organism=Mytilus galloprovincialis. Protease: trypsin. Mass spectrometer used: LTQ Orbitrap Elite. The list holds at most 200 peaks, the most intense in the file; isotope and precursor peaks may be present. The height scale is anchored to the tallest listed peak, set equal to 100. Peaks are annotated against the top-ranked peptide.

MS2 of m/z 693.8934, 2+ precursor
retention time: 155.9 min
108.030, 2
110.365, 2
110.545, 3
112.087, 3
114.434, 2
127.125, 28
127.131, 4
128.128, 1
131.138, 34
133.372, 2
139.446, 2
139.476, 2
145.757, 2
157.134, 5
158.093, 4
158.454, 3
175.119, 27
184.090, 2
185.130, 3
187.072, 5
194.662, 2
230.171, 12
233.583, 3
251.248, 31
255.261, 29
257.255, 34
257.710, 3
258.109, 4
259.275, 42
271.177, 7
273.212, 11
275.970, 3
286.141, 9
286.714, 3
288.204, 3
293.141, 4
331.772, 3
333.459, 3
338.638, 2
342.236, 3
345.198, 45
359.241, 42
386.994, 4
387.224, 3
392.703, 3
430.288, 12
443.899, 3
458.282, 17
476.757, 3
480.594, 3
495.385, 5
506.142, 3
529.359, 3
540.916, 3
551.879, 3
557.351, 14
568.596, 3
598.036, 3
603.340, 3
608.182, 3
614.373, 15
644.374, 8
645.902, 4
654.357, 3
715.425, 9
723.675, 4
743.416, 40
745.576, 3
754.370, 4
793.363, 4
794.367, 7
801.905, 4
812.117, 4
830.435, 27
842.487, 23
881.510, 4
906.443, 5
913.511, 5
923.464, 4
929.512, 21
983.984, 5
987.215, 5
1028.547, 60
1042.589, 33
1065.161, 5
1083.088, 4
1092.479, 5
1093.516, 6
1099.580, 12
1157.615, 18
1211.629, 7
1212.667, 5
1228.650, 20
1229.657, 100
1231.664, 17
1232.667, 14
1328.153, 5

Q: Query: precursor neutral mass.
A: Take the m/z, subtract 1.00728, multiply what remains by 2, and you get 1385.772 Da.

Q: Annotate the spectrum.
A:
  112.087 immonium R-NH3
  127.125 tag reporter
  127.131 tag reporter
  128.128 tag reporter
  131.138 tag reporter
  157.134 internal AI-CO
  158.093 y1-NH3
  175.119 y1
  185.130 internal AI
  187.072 internal GE
  230.171 intact tag
  258.109 internal ADA
  271.177 y2-NH3
  286.141 internal VGE
  288.204 y2
  345.198 b1
  359.241 y3
  430.288 a2
  458.282 b2
  529.359 a3
  557.351 b3
  614.373 b4
  644.374 y6
  715.425 a5
  743.416 b5
  830.435 y8
  842.487 b6
  929.512 y9
  1028.547 b8
  1042.589 y10
  1099.580 b9
  1212.667 b10

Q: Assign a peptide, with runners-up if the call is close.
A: [TMT6plex]-DIVGEVADAIR (prob. 99%)